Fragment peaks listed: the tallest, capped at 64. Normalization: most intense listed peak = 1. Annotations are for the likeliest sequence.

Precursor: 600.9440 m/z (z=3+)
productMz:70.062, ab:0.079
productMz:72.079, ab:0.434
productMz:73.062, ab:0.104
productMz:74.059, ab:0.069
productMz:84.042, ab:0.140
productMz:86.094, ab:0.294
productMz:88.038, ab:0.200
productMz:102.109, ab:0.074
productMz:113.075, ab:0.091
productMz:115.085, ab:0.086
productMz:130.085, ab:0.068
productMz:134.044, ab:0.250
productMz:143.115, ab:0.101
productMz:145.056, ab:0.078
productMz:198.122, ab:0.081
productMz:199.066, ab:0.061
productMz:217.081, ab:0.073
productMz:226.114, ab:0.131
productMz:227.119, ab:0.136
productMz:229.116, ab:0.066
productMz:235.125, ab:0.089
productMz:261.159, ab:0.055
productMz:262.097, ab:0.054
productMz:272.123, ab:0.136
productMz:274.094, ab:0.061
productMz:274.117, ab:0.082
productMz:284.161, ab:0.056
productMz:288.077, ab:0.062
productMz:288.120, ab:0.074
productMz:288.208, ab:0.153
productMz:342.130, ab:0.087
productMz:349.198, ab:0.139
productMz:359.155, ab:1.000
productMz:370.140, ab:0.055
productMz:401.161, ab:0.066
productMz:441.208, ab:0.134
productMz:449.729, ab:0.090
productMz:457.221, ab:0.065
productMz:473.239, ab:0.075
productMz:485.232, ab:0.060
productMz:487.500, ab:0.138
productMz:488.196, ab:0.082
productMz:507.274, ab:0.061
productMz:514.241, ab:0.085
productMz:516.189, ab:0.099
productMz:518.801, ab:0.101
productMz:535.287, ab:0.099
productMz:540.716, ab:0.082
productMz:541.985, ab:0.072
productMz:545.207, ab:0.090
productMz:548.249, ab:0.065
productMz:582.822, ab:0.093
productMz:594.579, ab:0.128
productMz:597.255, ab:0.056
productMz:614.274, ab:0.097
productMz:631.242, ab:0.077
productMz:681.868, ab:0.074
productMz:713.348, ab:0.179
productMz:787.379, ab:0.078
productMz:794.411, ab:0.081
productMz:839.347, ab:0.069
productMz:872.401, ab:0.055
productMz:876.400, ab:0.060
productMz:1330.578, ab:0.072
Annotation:
mz,ion
70.062,P immonium
72.079,V immonium
74.059,T immonium
86.094,L/I immonium
88.038,a1
134.044,y1
229.116,b2
262.097,y2
272.123,internal GDV
342.130,y3-NH3
359.155,y3
401.161,internal GDVE
485.232,b4
597.255,b5-NH3
614.274,b5
713.348,b6
872.401,y8
Best match: DLQQEVTDGDVEIPQD 90%
Formula: C74H117N19O33
Error: +2.2 ppm
Share of listed intensity explained: 44%
Order taken from the database: D1-L2, T7-D8, G9-I13

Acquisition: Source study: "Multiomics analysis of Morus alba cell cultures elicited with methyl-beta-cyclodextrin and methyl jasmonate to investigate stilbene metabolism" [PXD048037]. Source organism: Morus alba. Conditions of this sample: material: suspension culture cells; extract: total protein, phenol extraction, tryptic digest. For digestion, trypsin was used. Setup: 6550 iFunnel Q-TOF LC/MS, CID.